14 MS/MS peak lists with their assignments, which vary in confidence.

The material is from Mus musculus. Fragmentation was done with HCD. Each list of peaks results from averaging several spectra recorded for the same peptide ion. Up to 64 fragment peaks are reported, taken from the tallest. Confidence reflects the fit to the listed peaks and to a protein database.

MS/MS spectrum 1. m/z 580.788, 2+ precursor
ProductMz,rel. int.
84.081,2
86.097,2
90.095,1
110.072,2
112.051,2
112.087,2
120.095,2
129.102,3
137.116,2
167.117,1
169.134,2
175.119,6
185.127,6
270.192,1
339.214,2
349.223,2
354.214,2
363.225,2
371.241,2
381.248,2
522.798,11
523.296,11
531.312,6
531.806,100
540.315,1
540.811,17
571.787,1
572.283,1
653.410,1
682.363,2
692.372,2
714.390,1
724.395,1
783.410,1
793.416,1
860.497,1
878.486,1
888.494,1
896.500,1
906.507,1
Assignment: RGSPS(+79.97)PPRAR
Confidence: toss-up, 45%
Could also be: RGS(+79.97)PSPPRAR, long shot, 15%
Annotated peaks, assuming the first: y1 (175.119) | y9-H3PO4 (906.507) | b9-H3PO4 (888.494) | precursor-H3PO4++ (531.806) | precursor-H2O++ (571.787) | precursor-NH3++ (572.283) | imm(R-NH3) (112.087)

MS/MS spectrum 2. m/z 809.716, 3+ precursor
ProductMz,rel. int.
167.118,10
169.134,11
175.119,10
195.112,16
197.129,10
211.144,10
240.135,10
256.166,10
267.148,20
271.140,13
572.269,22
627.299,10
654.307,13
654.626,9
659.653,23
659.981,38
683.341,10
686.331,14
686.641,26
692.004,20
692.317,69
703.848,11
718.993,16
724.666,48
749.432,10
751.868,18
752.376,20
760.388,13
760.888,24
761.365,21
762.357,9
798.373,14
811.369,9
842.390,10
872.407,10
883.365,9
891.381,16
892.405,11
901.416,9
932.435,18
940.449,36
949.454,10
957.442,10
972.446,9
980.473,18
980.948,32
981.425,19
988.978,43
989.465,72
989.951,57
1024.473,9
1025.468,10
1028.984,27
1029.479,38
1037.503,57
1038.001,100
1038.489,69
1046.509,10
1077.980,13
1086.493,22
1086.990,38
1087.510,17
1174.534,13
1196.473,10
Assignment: AAIPPPVYEEPDRPRS(+79.97)PTGPSN
Confidence: toss-up, 45%
Could also be: AAIPPPVYEEPDRPRSPTGPS(+79.97)N, long shot, 5%; AAIPPPVYEEPDRPRSPT(+79.97)GPSN, long shot, 5%
Annotated peaks, assuming the first: y6 (572.269) | y15++ (891.381) | y19++ (1086.493) | y19+++ (724.666) | y20+++ (762.357) | b3 (256.166) | y15-H3PO4++ (842.390) | y17-H3PO4++ (940.449) | y18-H3PO4++ (988.978) | y19-H3PO4++ (1037.503) | y19-NH3++ (1077.980) | internal PPPVYE (683.341) | y18-H3PO4++ isotope (989.465) | y18-H3PO4++ 2nd isotope (989.951) | y19-H3PO4++ isotope (1038.001) | y19-H3PO4++ 2nd isotope (1038.489) | y19++ isotope (1086.990) | y19++ 2nd isotope (1087.510)

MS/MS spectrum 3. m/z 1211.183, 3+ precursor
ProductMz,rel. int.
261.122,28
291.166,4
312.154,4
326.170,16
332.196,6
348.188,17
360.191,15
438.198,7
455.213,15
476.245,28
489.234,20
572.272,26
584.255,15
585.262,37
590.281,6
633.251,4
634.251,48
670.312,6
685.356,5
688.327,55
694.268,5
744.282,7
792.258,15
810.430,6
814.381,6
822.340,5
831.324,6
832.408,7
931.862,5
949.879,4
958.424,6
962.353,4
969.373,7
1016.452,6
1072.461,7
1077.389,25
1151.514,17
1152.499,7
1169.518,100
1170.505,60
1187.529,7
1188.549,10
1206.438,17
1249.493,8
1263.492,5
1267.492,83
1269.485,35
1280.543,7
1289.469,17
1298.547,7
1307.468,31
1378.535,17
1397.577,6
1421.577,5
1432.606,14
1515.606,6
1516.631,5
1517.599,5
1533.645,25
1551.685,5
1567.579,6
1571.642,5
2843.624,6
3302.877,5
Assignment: LIPLDEEC(+57.02)AM(+15.99)DETPYVETLEPGGSGGS(+79.97)PDGAGGSK
Confidence: very likely, 85%
Annotated peaks: y3 (291.166) | y4 (348.188) | y6 (476.245) | y8 (688.327) | y11 (969.373) | y15 (1267.492) | y15++ (634.251) | b7 (810.430) | b12 (1432.606) | b13 (1533.645) | y8-H2O (670.312) | y10-H3PO4 (814.381) | y12-H3PO4 (958.424) | y14-H3PO4 (1072.461) | y15-H3PO4 (1169.518) | y15-H2O (1249.493) | y15-H3PO4++ (585.262) | y16-H3PO4 (1298.547) | y16-H2O (1378.535) | b10-H2O (1170.505) | internal PY (261.122) | internal PLD (326.170) | internal PYV (360.191) | internal PLDE (455.213) | internal PYVE (489.234) | internal PLDEE (584.255) | internal PYVET (590.281) | internal PLDEEC(+57.02) (744.282)

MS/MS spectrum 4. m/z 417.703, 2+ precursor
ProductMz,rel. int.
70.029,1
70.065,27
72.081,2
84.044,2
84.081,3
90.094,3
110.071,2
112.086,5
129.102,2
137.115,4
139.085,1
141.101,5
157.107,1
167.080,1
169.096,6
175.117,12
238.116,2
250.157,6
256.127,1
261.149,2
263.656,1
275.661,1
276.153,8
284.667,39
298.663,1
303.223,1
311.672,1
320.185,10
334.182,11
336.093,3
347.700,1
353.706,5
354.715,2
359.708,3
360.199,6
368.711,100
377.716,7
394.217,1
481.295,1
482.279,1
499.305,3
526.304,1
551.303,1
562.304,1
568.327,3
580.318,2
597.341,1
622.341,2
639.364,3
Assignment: PAS(+79.97)PARR
Confidence: likely, 75%
Annotated peaks: y1 (175.117) | y4 (499.305) | y4++ (250.157) | b2 (169.096) | b3 (336.093) | y1-H2O (157.107) | y4-H2O (481.295) | y4-NH3 (482.279) | y5-H3PO4 (568.327) | y5-H3PO4++ (284.667) | y6-H3PO4 (639.364) | y6-H3PO4++ (320.185) | b3-H3PO4 (238.116) | b6-H3PO4 (562.304) | a2 (141.101) | precursor-H3PO4++ (368.711) | imm(P) (70.065) | imm(R-NH3) (112.086)

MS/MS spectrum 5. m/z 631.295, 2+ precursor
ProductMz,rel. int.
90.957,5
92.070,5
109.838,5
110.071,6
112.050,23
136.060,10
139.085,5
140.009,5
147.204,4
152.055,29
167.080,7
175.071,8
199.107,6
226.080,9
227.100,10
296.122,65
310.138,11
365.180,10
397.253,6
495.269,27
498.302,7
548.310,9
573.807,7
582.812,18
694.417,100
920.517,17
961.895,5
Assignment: SSS(+79.97)PEPVTHLK
Confidence: very likely, 95%
Annotated peaks: y3 (397.253) | y4 (498.302) | y6 (694.417) | y8 (920.517) | b2 (175.071) | y9-H3PO4++ (495.269) | internal PE-CO (199.107) | internal PE (227.100) | internal PVTHL (548.310) | imm(H) (110.071)

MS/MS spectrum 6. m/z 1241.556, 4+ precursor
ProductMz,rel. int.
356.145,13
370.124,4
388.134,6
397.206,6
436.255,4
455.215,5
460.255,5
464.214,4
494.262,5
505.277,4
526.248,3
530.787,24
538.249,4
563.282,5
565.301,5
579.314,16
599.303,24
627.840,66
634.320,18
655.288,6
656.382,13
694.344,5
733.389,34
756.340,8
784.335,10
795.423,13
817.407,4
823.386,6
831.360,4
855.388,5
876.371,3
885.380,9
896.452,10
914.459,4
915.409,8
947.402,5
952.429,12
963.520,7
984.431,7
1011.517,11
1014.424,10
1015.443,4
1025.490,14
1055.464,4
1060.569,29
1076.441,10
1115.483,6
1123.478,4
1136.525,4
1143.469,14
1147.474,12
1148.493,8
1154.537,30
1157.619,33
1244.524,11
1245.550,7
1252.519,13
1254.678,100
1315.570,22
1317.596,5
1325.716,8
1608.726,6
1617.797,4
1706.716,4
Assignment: VAS(+79.97)PPAEVYEEPEEVTAEEEEPAPAVEEEEYEAPPPPAPVPEEPK
Confidence: very likely, 90%
Annotated peaks: y5 (599.303) | y7 (795.423) | y9 (963.520) | y10 (1060.569) | y10++ (530.787) | y11 (1157.619) | y11++ (579.314) | y12 (1254.678) | y12++ (627.840) | y13 (1325.716) | y15 (1617.797) | b8 (831.360) | b10 (1123.478) | b11 (1252.519) | b15 (1706.716) | b6-H3PO4 (505.277) | b7-H3PO4 (634.320) | b8-H3PO4 (733.389) | b9-H3PO4 (896.452) | b10-H3PO4 (1025.490) | b11-H3PO4 (1154.537) | b15-H3PO4 (1608.726) | internal EEP (356.145) | internal EEE-H2O (370.124) | internal EEE (388.134) | internal PAEV (397.206) | internal PAPAV (436.255) | internal PEEV (455.215) | internal PPPPA (460.255) | internal PPAEV (494.262) | internal PAVEE (526.248) | internal PAPAVE (565.301) | internal PAVEEE (655.288)

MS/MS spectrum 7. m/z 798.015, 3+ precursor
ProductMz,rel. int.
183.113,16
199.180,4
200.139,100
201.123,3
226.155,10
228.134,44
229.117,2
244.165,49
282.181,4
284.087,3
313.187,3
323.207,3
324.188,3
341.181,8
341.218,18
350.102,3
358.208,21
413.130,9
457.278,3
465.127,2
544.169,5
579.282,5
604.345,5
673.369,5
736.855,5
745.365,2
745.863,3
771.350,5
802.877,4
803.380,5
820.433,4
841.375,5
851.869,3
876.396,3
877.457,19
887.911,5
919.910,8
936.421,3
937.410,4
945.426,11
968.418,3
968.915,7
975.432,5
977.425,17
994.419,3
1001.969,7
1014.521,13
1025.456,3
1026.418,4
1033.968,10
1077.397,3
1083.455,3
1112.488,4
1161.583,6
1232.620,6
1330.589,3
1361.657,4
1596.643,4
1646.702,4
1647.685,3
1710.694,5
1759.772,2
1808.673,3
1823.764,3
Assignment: NLIDSM(+15.99)DQEAFHGFS(+79.97)FVNPK
Confidence: near certain, 99%
Annotated peaks: y2 (244.165) | y3 (358.208) | y4 (457.278) | y5 (604.345) | y6 (771.350) | y8 (975.432) | y9 (1112.488) | y11 (1330.589) | y14++ (851.869) | y16++ (968.915) | y17++ (1026.418) | b2 (228.134) | b3 (341.218) | y2-H2O (226.155) | y3-NH3 (341.181) | y6-H3PO4 (673.369) | y7-H3PO4 (820.433) | y8-H3PO4 (877.457) | y9-H3PO4 (1014.521) | y10-H3PO4 (1161.583) | y11-H3PO4 (1232.620) | y12-H3PO4 (1361.657) | y13-H3PO4++ (745.365) | y14-H3PO4++ (802.877) | y15-H3PO4++ (876.396) | y16-H3PO4++ (919.910) | y17-H3PO4++ (977.425) | y17-CH4SO++ (994.419) | y18-H3PO4++ (1033.968) | b3-H2O (323.207) | b3-NH3 (324.188) | a2 (200.139) | internal ID-CO (201.123) | internal ID (229.117) | internal DSM(+15.99) (350.102) | internal DSM(+15.99)D (465.127) | y13-H3PO4++ isotope (745.863) | y14-H3PO4++ isotope (803.380)

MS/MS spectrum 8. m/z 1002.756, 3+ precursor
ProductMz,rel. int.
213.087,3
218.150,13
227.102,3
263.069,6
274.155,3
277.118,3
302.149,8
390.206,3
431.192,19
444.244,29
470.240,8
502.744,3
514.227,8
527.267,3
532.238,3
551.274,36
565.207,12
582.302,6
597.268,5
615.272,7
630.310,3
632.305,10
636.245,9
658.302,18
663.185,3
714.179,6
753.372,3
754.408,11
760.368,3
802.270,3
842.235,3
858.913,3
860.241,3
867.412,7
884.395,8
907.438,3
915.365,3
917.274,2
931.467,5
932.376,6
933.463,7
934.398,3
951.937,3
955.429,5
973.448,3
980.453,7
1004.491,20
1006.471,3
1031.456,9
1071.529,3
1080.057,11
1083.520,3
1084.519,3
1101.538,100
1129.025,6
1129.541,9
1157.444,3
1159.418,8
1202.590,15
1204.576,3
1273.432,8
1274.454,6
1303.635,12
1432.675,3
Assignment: M(+15.99)DSS(+79.97)NTQGIENPGFETTPPFQGMPEAK
Confidence: toss-up, 50%
Could also be: M(+15.99)DS(+79.97)SNTQGIENPGFETTPPFQGMPEAK, toss-up, 45%
Annotated peaks, assuming the first: y2 (218.150) | y4 (444.244) | y6 (632.305) | y7 (760.368) | y8 (907.438) | y9 (1004.491) | y9++ (502.744) | y10 (1101.538) | y10++ (551.274) | y11 (1202.590) | y12 (1303.635) | y13 (1432.675) | y16++ (867.412) | b2 (263.069) | b7 (860.241) | b8 (917.274) | b10 (1159.418) | b11 (1273.432) | y6-NH3 (615.272) | y10-H2O (1083.520) | y10-NH3 (1084.519) | y16-NH3++ (858.913) | y18-NH3++ (980.453) | y21-H2O++ (1129.025) | y21-NH3++ (1129.541) | b6-H2O (714.179) | b7-H2O (842.235) | b9-H3PO4 (932.376) | internal PE (227.102) | internal FE (277.118) | internal PGF (302.149) | internal PGFE (431.192) | internal PPFQ (470.240) | internal PPFQG (527.267) | internal PGFET (532.238) | internal PPFQGM (658.302) | b11 isotope (1274.454)

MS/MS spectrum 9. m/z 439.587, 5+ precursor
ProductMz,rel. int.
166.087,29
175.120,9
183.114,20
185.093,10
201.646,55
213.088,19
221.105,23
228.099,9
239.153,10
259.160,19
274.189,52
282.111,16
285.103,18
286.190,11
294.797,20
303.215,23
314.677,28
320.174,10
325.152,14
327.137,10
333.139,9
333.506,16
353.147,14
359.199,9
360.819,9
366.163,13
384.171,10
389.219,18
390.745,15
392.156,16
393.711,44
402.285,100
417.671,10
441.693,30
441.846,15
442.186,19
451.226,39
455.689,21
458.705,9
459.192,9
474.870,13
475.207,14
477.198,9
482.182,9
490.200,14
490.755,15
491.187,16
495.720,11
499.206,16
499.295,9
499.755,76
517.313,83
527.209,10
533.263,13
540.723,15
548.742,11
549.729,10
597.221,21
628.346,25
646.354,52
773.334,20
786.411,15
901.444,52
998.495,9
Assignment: VM(+15.99)HTQC(+57.02)HSTPDS(+79.97)AEDVRK
Confidence: near certain, 99%
Annotated peaks: y2 (303.215) | y3 (402.285) | y3++ (201.646) | y4 (517.313) | y4++ (259.160) | y5 (646.354) | y6++ (359.199) | y9++ (548.742) | y9+++ (366.163) | b3 (384.171) | b7++ (455.689) | b8++ (499.206) | b8+++ (333.139) | b9++ (549.729) | y2-NH3 (286.190) | y4-H2O (499.295) | y5-H2O (628.346) | y5-H2O++ (314.677) | y7-H3PO4 (786.411) | y7-H3PO4++ (393.711) | y8-H3PO4 (901.444) | y8-H3PO4++ (451.226) | y9-H3PO4 (998.495) | y9-H3PO4++ (499.755) | b2-CH4SO (183.114) | b3-CH4SO (320.174) | b8-H2O++ (490.200) | b9-H2O++ (540.723) | internal PD-CO (185.093) | internal PD (213.088) | internal M(+15.99)H (285.103) | internal HTQC(+57.02) (527.209)

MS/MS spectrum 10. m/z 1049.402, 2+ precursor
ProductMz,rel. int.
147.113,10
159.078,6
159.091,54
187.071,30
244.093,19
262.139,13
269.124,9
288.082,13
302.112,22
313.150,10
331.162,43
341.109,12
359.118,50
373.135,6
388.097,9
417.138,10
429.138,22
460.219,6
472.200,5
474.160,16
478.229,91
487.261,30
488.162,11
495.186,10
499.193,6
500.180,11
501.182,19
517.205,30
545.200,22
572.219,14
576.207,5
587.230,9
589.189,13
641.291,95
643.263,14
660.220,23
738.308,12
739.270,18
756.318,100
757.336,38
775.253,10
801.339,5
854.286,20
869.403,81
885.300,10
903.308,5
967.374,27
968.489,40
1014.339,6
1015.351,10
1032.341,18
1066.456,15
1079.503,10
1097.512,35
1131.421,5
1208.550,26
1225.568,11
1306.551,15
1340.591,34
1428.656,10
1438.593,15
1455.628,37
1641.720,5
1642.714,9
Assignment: ADGDWDDQEVLDYFS(+79.97)DK
Confidence: near certain, 99%
Annotated peaks: y1 (147.113) | y2 (262.139) | y3 (429.138) | y4 (576.207) | y5 (739.270) | y6 (854.286) | y7 (967.374) | y8 (1066.456) | y11 (1438.593) | b2 (187.071) | b3 (244.093) | b4 (359.118) | b5 (545.200) | b6 (660.220) | b7 (775.253) | b8 (903.308) | b9 (1032.341) | b10 (1131.421) | y3-H3PO4 (331.162) | y4-H3PO4 (478.229) | y5-H3PO4 (641.291) | y6-H3PO4 (756.318) | y7-H3PO4 (869.403) | y9-H3PO4 (1097.512) | y10-H3PO4 (1225.568) | y11-H3PO4 (1340.591) | y12-H3PO4 (1455.628) | y13-H3PO4 (1641.720) | b4-H2O (341.109) | b8-H2O (885.300) | b9-H2O (1014.339) | a2 (159.078) | a5 (517.205) | internal DGD (288.082) | internal DW (302.112) | internal DQE (373.135) | internal DWD (417.138) | internal DQEV (472.200) | internal DGDW (474.160) | internal DDQE (488.162) | imm(W) (159.091) | y13-H3PO4 isotope (1642.714)

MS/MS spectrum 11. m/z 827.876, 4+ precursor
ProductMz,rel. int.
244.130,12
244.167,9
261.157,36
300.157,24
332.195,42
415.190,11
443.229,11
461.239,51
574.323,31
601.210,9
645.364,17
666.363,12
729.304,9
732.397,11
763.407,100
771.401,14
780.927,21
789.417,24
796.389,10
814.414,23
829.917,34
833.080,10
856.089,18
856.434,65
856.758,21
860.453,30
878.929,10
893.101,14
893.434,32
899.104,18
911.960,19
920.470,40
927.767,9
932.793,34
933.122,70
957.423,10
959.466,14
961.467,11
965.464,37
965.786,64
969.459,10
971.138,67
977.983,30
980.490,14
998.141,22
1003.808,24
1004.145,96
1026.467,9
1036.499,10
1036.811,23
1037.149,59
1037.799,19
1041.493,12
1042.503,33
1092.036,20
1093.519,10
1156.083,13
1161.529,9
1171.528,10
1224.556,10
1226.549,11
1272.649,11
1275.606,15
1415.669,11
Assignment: AEVDTES(+79.97)GEKVEDQGEPRPSLDAGSAIEANK
Confidence: likely, 75%
Could also be: AEVDT(+79.97)ESGEKVEDQGEPRPSLDAGSAIEANK, long shot, 25%
Annotated peaks, assuming the first: y2 (261.157) | y3 (332.195) | y4 (461.239) | y5 (574.323) | y6 (645.364) | y7 (732.397) | y8 (789.417) | y9 (860.453) | y13 (1272.649) | y15++ (763.407) | y17++ (856.434) | y18++ (920.470) | y19++ (977.983) | y20++ (1042.503) | y21++ (1092.036) | y22++ (1156.083) | y24+++ (833.080) | y29+++ (1036.811) | b3 (300.157) | b4 (415.190) | y2-NH3 (244.130) | y4-H2O (443.229) | y8-H2O (771.401) | y18-NH3++ (911.960) | internal PRPSLD (666.363) | y29+++ isotope (1037.149)

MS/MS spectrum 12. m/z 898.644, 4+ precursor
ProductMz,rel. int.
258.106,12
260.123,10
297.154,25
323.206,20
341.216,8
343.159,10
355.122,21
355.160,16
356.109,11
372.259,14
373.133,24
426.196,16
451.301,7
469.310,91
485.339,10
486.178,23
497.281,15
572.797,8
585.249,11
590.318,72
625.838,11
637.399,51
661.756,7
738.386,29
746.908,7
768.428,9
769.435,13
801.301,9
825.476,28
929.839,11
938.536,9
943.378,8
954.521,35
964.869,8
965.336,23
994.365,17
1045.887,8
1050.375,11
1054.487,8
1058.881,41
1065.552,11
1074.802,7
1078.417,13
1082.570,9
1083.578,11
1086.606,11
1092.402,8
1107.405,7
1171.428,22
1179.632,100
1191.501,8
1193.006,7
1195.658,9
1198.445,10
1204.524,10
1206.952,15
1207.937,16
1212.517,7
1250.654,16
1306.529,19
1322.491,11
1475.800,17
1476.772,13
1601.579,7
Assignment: AEQDVENELLDY(+79.97)DEDEEPQAPQESTPAPPKK
Confidence: very likely, 90%
Annotated peaks: y3 (372.259) | y4 (469.310) | y6 (637.399) | y8 (825.476) | y9 (954.521) | y10 (1082.570) | y11 (1179.632) | y11++ (590.318) | y12 (1250.654) | y12++ (625.838) | y14++ (738.386) | y4-H2O (451.301) | y10-NH3 (1065.552) | internal EQ (258.106) | internal PQA (297.154) | internal PPK (323.206) | internal QDV (343.159) | internal EQD-H2O (355.122) | internal EPQ (355.160) | internal EQD (373.133) | internal EPQA (426.196) | y10 isotope (1083.578)

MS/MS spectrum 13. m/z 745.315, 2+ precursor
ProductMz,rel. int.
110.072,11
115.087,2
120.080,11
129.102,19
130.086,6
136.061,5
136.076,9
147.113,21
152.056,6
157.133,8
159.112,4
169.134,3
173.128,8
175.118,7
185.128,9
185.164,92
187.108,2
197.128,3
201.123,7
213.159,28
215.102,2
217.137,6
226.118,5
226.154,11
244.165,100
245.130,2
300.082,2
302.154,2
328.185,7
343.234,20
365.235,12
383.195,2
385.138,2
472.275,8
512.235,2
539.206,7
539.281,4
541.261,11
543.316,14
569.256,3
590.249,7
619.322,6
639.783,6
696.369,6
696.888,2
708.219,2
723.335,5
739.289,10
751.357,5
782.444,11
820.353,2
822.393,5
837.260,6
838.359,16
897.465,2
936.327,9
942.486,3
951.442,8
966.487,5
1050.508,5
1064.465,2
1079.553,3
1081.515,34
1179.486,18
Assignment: LVDS(+79.97)DGS(+79.97)LAEVPK
Confidence: near certain, 99%
Annotated peaks: y1 (147.113) | y2 (244.165) | y3 (343.234) | y4 (472.275) | y5 (543.316) | b2 (213.159) | b3 (328.185) | y1-H2O (129.102) | y1-NH3 (130.086) | y2-H2O (226.154) | y8-H3PO4 (782.444) | y9-H3PO4 (897.465) | y10-H3PO4 (1064.465) | y11-H3PO4 (1179.486) | y11-H3PO4++ (590.249) | y12-H3PO4++ (639.783) | b5-H3PO4 (512.235) | b6-H3PO4 (569.256) | a2 (185.164) | internal LA-CO (157.133) | internal VP-CO (169.134) | internal LA (185.128) | internal VD-CO (187.108) | internal VP (197.128) | internal VD (215.102)

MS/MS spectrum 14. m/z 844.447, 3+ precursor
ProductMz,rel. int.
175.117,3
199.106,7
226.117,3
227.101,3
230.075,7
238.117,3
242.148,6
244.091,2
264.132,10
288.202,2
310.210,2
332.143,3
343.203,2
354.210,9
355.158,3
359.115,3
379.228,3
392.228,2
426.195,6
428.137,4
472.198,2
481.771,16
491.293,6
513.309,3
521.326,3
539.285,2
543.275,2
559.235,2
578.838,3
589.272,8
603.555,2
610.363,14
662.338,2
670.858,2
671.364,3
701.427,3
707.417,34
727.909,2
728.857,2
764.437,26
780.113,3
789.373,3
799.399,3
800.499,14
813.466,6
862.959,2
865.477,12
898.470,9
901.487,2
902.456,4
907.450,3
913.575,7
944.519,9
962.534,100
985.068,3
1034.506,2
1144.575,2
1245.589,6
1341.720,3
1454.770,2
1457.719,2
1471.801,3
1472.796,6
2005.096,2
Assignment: S(+79.97)PPKVPIVIQDDSLPTGPPPQIR
Confidence: near certain, 99%
Annotated peaks: y1 (175.117) | y2 (288.202) | y4 (513.309) | y5 (610.363) | y6 (707.417) | y6++ (354.210) | y7 (764.437) | y8 (865.477) | y9 (962.534) | y9++ (481.771) | b5 (589.272) | b7 (799.399) | b8 (898.470) | b13++ (728.857) | y9-H2O (944.519) | b3-H3PO4 (264.132) | b4-H3PO4 (392.228) | b4-H2O (472.198) | b5-H3PO4 (491.293) | b7-H3PO4 (701.427) | b8-H3PO4 (800.499) | b9-H3PO4 (913.575) | b10-H3PO4++ (521.326) | b11-H3PO4++ (578.838) | b14-H3PO4 (1471.801) | internal PT (199.106) | internal PQ (226.117) | internal IQ (242.148) | internal QD (244.091) | internal VPI (310.210) | internal QDD (359.115)